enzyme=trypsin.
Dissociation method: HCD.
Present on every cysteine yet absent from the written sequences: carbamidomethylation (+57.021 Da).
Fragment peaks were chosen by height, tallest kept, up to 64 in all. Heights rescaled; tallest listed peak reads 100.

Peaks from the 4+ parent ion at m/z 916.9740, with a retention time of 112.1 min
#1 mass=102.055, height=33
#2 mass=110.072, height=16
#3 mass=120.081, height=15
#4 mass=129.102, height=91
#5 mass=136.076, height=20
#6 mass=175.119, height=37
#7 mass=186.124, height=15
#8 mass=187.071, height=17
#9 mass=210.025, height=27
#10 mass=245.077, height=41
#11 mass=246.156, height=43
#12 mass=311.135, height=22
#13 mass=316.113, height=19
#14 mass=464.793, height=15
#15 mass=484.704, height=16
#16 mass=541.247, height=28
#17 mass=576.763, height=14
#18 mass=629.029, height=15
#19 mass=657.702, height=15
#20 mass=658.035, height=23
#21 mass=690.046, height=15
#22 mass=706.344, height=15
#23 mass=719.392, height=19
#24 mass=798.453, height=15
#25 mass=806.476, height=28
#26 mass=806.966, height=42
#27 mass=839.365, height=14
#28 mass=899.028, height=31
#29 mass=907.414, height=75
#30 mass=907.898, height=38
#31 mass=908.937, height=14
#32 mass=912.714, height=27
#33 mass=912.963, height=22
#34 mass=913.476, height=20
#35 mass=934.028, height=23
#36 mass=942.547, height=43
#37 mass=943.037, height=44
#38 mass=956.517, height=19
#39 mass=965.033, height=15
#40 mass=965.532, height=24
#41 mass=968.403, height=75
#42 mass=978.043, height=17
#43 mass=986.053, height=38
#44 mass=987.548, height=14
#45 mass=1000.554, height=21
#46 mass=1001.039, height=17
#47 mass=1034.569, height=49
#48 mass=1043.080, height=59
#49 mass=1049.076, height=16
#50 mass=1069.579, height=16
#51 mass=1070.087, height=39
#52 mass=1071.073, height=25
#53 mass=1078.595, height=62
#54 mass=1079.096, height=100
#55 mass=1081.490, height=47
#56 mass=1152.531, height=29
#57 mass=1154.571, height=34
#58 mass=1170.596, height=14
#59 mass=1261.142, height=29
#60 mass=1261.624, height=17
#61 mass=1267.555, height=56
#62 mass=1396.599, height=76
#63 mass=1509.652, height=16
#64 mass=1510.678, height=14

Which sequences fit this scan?
[Gln->pyro-Glu]-QAQQERDELADEIANSSGKGALALEEKRRLEAR
ID confidence: firm

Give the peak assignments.
* 102.055 = imm. E
* 175.119 = y1
* 186.124 = internal GK
* 187.071 = internal AD
* 245.077 = internal DE
* 246.156 = y2
* 311.135 = b3
* 316.113 = internal ADE
* 464.793 = y7++
* 484.704 = b8++
* 541.247 = b9++
* 576.763 = b10++
* 657.702 = y18+++
* 658.035 = y18+++ 13C
* 719.392 = y20+++
* 806.476 = y14++
* 839.365 = b7
* 899.028 = y16++
* 912.714 = precursor-NH3++++
* 912.963 = precursor-NH3++++ 13C
* 934.028 = y17-NH3++
* 942.547 = y17++
* 968.403 = b8
* 986.053 = y18++
* 1034.569 = y19-NH3++
* 1043.080 = y19++
* 1069.579 = y20-H2O++
* 1070.087 = y20-NH3++
* 1078.595 = y20++
* 1079.096 = y20++ 13C
* 1081.490 = b9
* 1152.531 = b10
* 1267.555 = b11
* 1396.599 = b12

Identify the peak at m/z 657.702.
Peak m/z 657.702 -> y18+++: the last 18 residues (SSGKGALALEEKRRLEAR), charge 3+.

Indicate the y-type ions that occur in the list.
y1, y2, y7, y14, y16, y17, y18, y19 and y20.

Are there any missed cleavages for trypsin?
The peptide has 5, after R6, K19, K27, R28 and R29.

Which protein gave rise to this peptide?
Myosin-9 (MYH9, P35579), residues 1698 to 1730.